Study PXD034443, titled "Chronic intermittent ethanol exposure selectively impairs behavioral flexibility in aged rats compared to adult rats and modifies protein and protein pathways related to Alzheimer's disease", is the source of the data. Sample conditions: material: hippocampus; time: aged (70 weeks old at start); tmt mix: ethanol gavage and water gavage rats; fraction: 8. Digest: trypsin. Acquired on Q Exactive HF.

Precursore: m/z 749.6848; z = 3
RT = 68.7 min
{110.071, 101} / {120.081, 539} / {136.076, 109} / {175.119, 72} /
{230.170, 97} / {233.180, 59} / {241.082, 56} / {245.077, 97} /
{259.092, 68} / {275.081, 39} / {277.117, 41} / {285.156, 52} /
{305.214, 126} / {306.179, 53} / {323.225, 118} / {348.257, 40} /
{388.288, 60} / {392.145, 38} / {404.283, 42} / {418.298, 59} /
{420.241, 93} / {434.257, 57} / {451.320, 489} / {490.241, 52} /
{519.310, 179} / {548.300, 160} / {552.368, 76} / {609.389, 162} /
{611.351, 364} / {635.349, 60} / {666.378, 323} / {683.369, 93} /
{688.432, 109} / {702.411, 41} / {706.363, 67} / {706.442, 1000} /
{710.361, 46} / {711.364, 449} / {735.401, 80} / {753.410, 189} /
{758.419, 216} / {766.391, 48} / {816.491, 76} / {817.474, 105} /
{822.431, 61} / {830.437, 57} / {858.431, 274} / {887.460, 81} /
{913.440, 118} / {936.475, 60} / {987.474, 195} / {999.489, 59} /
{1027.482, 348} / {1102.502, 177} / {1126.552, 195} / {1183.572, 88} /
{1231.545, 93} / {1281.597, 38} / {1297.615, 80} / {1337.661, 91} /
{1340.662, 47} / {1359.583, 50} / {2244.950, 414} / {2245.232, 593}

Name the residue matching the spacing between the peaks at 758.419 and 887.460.
The observed gap, 129.041, agrees with the residue mass of glutamate (E), 129.043.

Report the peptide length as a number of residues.
Peptide length = 12 residues.

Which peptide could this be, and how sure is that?
[+304.2071]-ENYFEDEEEFC[+57.0215]K[+304.2071]
Match confidence: almost certain, 99%

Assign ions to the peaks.
- 120.08: imm. F
- 136.08: imm. Y
- 305.21: cleaved tag
- 306.18: y2²⁺
- 392.15: int. FED
- 434.26: b1
- 451.32: y1
- 548.30: b2
- 611.35: y2
- 683.37: a3
- 711.36: b3
- 758.42: y3
- 830.44: a4
- 858.43: b4
- 887.46: y4
- 987.47: b5
- 1102.50: b6
- 1231.55: b7
Further peaks fit a co-eluting peptide: [+304.2071]-DVFSC[+57.0215]NVGNLQPGTK[+304.2071] (3+, m/z 748.74): b2 519.31, y2 552.37, y3 609.39, b3 666.38, y4 706.44, b4 753.41, b5 913.44, b6 1027.48, b7 1126.55, b8 1183.57, b9 1297.62